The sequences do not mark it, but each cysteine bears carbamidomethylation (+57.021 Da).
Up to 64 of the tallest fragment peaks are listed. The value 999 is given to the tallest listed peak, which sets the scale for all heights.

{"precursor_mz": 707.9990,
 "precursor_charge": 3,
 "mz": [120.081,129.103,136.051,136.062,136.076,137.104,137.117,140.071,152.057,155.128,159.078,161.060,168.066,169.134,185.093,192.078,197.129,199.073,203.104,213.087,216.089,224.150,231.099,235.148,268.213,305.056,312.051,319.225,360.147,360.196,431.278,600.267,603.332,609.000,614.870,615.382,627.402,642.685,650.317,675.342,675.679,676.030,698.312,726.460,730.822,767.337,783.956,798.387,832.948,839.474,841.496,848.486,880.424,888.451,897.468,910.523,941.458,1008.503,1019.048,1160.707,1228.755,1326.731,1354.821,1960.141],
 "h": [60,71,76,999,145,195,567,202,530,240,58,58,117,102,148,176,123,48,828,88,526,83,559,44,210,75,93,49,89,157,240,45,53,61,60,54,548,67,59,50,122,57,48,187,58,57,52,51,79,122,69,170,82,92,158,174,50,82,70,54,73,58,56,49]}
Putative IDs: {"TEEDSK[Label:13C(6)15N(2)]S[Phospho]IK[Label:13C(6)15N(2)]S[Phospho]DVPVYLK[Label:13C(6)15N(2)]": "90%", "TEEDS[Phospho]K[Label:13C(6)15N(2)]SIK[Label:13C(6)15N(2)]S[Phospho]DVPVYLK[Label:13C(6)15N(2)]": "10%"}
Positional isomers that this scan does not fully resolve.
Formula: C67[13C]18H142N14[15N]6O37P2
Error: +0.3 ppm
Intensity explained: 47%
Cleavages seen: 10 of 16
Taxon: Homo sapiens
Order taken from the database: T1-E2, D4-K6, S7-K9, P13-V14
Peak annotations for the first candidate:
155.13 y(1)
268.21 y(2)
431.28 y(3)
627.40 y(5)
726.46 y(6)
841.50 y(7)
1008.50 y(8)
231.10 b(2)
360.15 b(3)
698.31 b(6)
137.12 y(1)-H2O
910.52 y(8)-H3PO4
1326.73 y(11)-H3PO4
832.95 y(14)-H3PO4^2+
897.47 y(15)-H3PO4^2+
213.09 b(2)-H2O
767.34 b(7)-H3PO4
880.42 b(8)-H3PO4
203.10 a(2)
675.34 precursor-H3PO4^3+
360.20 int. PVY
136.08 imm(Y)

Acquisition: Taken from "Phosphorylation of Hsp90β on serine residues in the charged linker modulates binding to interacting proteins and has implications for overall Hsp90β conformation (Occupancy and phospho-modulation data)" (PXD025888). The sample was taken from Homo sapiens. Instrument: Orbitrap Fusion.